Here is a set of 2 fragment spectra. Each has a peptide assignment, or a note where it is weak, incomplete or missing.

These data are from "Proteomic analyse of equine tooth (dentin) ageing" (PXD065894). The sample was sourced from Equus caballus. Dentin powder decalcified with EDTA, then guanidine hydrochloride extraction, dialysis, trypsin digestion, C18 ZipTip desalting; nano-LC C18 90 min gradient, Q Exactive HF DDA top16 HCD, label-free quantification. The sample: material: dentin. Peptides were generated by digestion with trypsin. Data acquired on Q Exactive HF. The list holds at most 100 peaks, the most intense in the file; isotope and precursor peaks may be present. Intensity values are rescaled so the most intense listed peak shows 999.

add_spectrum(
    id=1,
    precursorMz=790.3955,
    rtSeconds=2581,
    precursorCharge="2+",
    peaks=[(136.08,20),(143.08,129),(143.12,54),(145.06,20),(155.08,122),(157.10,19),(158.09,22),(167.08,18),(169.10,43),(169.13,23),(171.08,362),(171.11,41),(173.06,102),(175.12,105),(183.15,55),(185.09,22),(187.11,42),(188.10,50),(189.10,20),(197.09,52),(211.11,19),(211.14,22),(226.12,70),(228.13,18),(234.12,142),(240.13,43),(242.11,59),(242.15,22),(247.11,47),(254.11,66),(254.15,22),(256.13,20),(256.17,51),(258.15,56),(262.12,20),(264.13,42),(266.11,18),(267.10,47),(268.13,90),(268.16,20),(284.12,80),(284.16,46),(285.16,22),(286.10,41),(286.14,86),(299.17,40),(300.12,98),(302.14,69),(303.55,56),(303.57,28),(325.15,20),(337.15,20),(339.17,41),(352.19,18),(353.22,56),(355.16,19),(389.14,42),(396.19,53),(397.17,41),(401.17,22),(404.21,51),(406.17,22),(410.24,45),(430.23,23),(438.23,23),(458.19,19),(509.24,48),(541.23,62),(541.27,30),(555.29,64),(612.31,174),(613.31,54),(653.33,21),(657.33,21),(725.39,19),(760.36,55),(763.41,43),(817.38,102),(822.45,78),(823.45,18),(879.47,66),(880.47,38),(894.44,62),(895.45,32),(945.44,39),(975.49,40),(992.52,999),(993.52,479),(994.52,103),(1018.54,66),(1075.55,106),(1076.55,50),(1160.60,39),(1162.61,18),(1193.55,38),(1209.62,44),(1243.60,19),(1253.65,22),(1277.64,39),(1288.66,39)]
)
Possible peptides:
  QYNVGPSASQYPLR (confidence 40%)
Annotation:
immonium Y 136.08
y1-NH3 158.09
y1 175.12
a2 264.13
b3-NH3 389.14
b3 406.17
y6 763.41
b8 817.38
y9 1018.54
y10 1075.55
y10 iso1 1076.55
y12 1288.66

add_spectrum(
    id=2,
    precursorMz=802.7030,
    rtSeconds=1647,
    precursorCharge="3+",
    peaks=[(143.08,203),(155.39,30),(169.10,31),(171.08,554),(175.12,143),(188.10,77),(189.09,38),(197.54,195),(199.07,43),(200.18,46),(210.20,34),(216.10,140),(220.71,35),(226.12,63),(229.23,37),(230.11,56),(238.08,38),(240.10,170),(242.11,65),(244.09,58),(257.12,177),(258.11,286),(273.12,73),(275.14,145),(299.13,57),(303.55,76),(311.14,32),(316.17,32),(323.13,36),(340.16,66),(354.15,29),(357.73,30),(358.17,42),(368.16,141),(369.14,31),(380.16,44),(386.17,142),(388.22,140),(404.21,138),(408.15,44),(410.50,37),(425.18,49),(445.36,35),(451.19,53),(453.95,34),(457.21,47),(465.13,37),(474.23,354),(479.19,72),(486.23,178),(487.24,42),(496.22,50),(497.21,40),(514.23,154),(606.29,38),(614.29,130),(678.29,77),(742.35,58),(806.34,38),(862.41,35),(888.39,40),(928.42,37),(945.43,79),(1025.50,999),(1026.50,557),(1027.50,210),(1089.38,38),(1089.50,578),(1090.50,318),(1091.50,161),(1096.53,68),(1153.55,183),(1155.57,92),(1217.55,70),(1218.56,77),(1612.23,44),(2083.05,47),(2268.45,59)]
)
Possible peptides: no peptide assigned